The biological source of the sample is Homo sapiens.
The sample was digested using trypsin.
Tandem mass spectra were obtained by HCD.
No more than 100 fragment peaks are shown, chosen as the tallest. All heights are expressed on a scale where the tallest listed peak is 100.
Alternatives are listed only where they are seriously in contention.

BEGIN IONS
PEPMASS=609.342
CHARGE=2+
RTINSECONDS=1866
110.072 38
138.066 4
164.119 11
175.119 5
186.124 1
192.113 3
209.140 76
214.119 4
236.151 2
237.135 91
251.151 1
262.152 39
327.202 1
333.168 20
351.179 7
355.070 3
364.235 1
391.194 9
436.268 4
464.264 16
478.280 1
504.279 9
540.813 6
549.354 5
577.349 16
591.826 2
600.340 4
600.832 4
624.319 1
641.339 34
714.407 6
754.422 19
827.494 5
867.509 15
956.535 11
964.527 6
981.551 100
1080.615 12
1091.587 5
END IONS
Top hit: HVNLLHIESR - 0.99
Modifications: none | Molecular formula: C53H88N18O15 | Matched intensity: 95% | Cleavages seen: 9 of 9 | Source protein: Tryptophan 5-hydroxylase 1 (TPH1, P17752) | Residues: 42-51 | Organism: Homo sapiens | Measured neutral mass: 1216.669 Da
Peak identities:
- 110.072: imm(H)
- 175.119: y1
- 186.124: int. VN-28
- 209.140: a2
- 214.119: int. VN
- 237.135: b2
- 251.151: int. LH
- 262.152: y2
- 327.202: int. VNL
- 333.168: b3-18
- 351.179: b3
- 364.235: int. LLH
- 391.194: y3
- 436.268: a4
- 464.264: b4
- 478.280: int. NLLH
- 504.279: y4
- 540.813: y9(2+)
- 549.354: a5
- 577.349: b5
- 600.340: prec-18(2+)
- 600.832: prec-17(2+)
- 641.339: y5
- 714.407: b6
- 754.422: y6
- 827.494: b7
- 867.509: y7
- 956.535: b8
- 964.527: y8-17
- 981.551: y8
- 1080.615: y9